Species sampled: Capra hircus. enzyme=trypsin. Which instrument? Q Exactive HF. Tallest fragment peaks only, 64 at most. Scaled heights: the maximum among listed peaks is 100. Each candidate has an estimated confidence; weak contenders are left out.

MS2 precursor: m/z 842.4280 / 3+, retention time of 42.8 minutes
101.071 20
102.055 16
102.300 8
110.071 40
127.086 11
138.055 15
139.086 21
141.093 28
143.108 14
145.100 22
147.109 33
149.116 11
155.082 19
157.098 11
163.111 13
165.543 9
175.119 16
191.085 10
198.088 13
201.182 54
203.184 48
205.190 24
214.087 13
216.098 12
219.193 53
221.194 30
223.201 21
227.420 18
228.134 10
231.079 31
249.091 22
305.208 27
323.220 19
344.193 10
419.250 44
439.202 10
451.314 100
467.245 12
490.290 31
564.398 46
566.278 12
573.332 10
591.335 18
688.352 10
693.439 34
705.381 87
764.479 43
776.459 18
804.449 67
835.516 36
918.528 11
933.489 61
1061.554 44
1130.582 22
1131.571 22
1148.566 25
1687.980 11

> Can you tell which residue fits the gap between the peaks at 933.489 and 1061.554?
Between the peaks lies a gap of 128.065, matching glutamine (Q), for which the residue mass is 128.059.

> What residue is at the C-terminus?
Lysine, i.e. K.

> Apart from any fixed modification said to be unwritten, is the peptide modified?
Yes, this peptide has an iTRAQ 8-plex tag on the N-terminus, oxidation on M10, oxidation on M12 and an iTRAQ 8-plex tag on K17.

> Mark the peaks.
451.314: y1, 705.381: b4, 804.449: b5, 933.489: b6, 564.398: y2, 1061.554: b7, 419.250: b1, 764.479: y4, 835.516: y5, 693.439: y3, 490.290: b2, 231.079: internal M(ox)T-18, 305.208: whole tag, 1148.566: b8, 249.091: internal M(ox)T, 1130.582: b8-18, 101.071: Q immonium, 591.335: b3, 102.055: E immonium, 198.088: internal TN-18, 216.098: internal TN, 573.332: b3-18, 688.352: b4-17

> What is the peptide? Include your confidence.
(itraq8)-NATNVEQSFM(ox)TM(ox)AAEIK(itraq8) [0.99]

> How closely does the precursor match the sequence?
With a calculated m/z of 842.4327, the error comes to -5.6 ppm.

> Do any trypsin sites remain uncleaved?
No.

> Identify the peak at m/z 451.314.
m/z 451.314 = y1; the last residue (K), charge 1+.

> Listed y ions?
y1, y2, y3, y4 and y5.